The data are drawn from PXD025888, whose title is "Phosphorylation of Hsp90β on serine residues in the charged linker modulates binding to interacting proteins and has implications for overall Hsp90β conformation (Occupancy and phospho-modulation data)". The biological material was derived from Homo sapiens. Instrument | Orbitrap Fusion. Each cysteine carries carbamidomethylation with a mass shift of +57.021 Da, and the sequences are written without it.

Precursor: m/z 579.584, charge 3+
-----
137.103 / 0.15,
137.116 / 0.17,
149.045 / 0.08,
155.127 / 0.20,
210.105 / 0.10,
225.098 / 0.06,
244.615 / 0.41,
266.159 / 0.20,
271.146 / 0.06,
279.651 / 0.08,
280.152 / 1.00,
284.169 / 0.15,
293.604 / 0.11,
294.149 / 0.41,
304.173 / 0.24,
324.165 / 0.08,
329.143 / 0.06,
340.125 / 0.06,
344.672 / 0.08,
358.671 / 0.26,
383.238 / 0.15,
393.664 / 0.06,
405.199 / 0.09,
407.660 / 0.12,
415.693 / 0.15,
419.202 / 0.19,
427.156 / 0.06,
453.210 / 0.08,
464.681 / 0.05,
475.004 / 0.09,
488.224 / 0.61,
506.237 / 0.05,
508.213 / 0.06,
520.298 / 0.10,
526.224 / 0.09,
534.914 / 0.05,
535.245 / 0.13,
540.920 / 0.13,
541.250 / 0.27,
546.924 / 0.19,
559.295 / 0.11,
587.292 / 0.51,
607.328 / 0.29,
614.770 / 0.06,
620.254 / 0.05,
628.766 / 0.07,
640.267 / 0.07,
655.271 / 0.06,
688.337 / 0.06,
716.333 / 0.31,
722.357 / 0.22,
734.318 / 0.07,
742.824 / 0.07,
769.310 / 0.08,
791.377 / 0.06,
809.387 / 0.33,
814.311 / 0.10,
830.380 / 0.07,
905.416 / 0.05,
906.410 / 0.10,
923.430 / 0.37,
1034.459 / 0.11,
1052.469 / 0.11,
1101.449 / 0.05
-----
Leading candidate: R[Label:13C(6)15N(4)]HDS[Phospho]VENSDSHVEK[Label:13C(6)15N(2)], 99%
Chemical formula: C53[13C]12H104N17[15N]6O30P
Theoretical neutral mass: 1735.7282 Da
Source protein: Ubiquitin carboxyl-terminal hydrolase 42 (USP42, Q9H9J4)
Species: Homo sapiens
Order taken from the database: R1-H2
Peak identities: 137.116 -> y1-H2O, 155.127 -> y1, 210.105 -> b3++, 225.098 -> SH internal, 244.615 -> b4-H3PO4++, 266.159 -> y2-H2O, 284.169 -> y2, 293.604 -> b4++, 294.149 -> b5-H3PO4++, 304.173 -> b2, 324.165 -> SHV internal, 340.125 -> DSH internal, 358.671 -> b6-H3PO4++, 383.238 -> y3, 405.199 -> y7++, 407.660 -> b6++, 415.693 -> b7-H3PO4++, 419.202 -> b3, 427.156 -> SDSH internal, 453.210 -> y8-H2O++, 464.681 -> b7++, 488.224 -> b4-H3PO4, 520.298 -> y4, 546.924 -> p-H3PO4+++, 587.292 -> b5-H3PO4, 607.328 -> y5, 628.766 -> b11-H3PO4++, 716.333 -> b6-H3PO4, 722.357 -> y6, 742.824 -> b13-H3PO4++, 791.377 -> y7-H2O, 809.387 -> y7, 814.311 -> b6, 830.380 -> b7-H3PO4, 905.416 -> y8-H2O, 906.410 -> y8-NH3, 923.430 -> y8, 1034.459 -> y9-H2O, 1052.469 -> y9